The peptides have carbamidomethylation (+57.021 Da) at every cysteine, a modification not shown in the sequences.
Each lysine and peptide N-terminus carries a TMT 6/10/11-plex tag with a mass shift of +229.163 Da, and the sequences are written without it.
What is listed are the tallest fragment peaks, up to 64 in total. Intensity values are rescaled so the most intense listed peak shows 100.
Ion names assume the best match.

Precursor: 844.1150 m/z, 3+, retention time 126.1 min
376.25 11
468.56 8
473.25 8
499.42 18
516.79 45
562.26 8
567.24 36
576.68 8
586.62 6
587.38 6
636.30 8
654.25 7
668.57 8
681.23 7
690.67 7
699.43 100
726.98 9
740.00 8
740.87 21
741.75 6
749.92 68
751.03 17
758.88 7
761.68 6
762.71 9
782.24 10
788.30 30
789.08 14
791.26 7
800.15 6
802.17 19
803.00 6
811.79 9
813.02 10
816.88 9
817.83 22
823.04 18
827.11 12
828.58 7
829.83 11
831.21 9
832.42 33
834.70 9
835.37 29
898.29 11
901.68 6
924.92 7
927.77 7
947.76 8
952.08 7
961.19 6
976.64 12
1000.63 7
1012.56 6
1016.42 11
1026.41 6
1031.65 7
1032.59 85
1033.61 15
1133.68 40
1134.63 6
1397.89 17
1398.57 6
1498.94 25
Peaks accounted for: 376.25 -> y1 | 468.56 -> y6^2 | 473.25 -> y2-18 | 499.42 -> b3 | 516.79 -> y7^2 | 562.26 -> y3 | 567.24 -> y8^2 | 681.23 -> y10^2 | 690.67 -> b11-18^2 | 699.43 -> b11^2 | 740.87 -> b12-18^2 | 749.92 -> b12^2 | 788.30 -> y5 | 1012.56 -> b7 | 1016.42 -> y16^2 | 1032.59 -> y7 | 1033.61 -> y7 M+1 | 1133.68 -> y8 | 1134.63 -> y8 M+1 | 1397.89 -> b11 | 1498.94 -> b12
Proposed peptide: VGLPWTEGTNITPM(ox)PEADK [very high, 99%]
PTMs: oxidation on M14 | Monoisotopic mass: 2529.3191 Da | Error: +1.6 ppm | Backbone bonds with an ion: 9 of 18 | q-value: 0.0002 | Protein: Succinate-semialdehyde dehydrogenase, mitochondrial (PAPYR_4398, A0ABQ8UMG2) | Protein's organism: Paratrimastix pyriformis | Precursor neutral mass: 2529.323 Da | Residues whose order the peaks leave open: V1-L3, P4-E7, G8-T9, N10-I11, P15-E16, A17-D18

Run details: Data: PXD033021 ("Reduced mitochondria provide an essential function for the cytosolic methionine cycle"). Sample source (organism): Paratrimastix pyriformis. Recorded for this sample: material: cells; tmt channels: differential centrifugation subcellular fractions (LOPIT). Protease for the digest: trypsin. These are CID spectra acquired on Orbitrap Fusion. The fragment scans are low resolution (about ±0.5 m/z).